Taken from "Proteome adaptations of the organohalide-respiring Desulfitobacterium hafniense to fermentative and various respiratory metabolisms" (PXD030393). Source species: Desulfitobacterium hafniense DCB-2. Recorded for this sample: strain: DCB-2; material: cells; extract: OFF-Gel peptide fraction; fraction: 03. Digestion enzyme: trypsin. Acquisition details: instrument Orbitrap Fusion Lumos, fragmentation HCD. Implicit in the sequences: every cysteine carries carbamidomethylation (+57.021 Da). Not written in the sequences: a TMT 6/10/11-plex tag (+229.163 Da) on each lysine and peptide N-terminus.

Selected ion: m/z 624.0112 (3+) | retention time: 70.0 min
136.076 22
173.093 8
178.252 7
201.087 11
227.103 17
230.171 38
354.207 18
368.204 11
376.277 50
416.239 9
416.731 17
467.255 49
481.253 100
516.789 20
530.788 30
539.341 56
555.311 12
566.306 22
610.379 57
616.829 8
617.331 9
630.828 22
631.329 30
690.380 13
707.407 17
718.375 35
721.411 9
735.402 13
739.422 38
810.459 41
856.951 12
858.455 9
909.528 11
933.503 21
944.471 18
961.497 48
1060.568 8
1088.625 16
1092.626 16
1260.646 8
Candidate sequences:
#1 REGYPEVAEAYK (prob. 0.99)
Calculated monoisotopic mass: 1869.0038 Da
Precursor mass error: +4.3 ppm
Bond coverage: 8 of 11
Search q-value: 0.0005
Specificity: one end was not made by the enzyme
Peaks accounted for:
136.076  imm Y
173.093  internal AE-CO
201.087  internal AE
227.103  internal PE
230.171  cleaved tag
368.204  b4²⁺
376.277  y1
416.731  b5²⁺
481.253  b6²⁺
530.788  b7²⁺
539.341  y2
555.311  b3-NH3
566.306  b8²⁺
610.379  y3
630.828  b9²⁺
631.329  b9²⁺ M+1
707.407  a4
718.375  b4-NH3
721.411  y4-H2O
735.402  b4
739.422  y4
810.459  y5
909.528  y6
933.503  a6
944.471  b6-NH3
961.497  b6
1060.568  b7
1260.646  b9